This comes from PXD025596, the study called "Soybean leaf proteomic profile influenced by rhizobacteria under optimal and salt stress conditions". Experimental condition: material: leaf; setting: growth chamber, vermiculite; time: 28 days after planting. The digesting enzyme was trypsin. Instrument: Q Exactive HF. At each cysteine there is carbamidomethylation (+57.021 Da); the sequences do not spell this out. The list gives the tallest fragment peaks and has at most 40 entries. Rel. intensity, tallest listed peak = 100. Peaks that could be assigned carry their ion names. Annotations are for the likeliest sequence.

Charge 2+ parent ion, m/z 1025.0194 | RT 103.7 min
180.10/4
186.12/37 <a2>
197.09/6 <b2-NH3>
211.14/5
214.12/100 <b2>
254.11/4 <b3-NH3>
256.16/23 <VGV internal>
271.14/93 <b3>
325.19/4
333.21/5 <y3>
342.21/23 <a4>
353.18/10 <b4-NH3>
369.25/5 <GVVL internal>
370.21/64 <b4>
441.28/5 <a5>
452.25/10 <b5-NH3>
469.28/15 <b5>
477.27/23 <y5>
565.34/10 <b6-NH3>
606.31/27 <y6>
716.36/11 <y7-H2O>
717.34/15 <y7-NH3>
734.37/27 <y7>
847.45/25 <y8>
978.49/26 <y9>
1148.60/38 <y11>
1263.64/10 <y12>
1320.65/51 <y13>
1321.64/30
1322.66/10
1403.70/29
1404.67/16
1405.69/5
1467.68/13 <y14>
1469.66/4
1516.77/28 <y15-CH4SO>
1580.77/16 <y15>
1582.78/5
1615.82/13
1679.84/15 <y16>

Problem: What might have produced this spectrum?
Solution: NVGVVLM[Oxidation]GDGLMIQEGSSVK
Conf.: almost certain, 99%

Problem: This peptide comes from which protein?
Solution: ATP synthase subunit alpha, chloroplastic (atpA, Q2PMS8), residues 71 to 90 (shared; other genes: 1).

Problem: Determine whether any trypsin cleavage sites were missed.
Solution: None.

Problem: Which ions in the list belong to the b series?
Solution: b2, b3, b4 and b5.

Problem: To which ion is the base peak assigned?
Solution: The peak at m/z 214.12 comes from b2, that is, the first 2 residues (NV), charge 1+.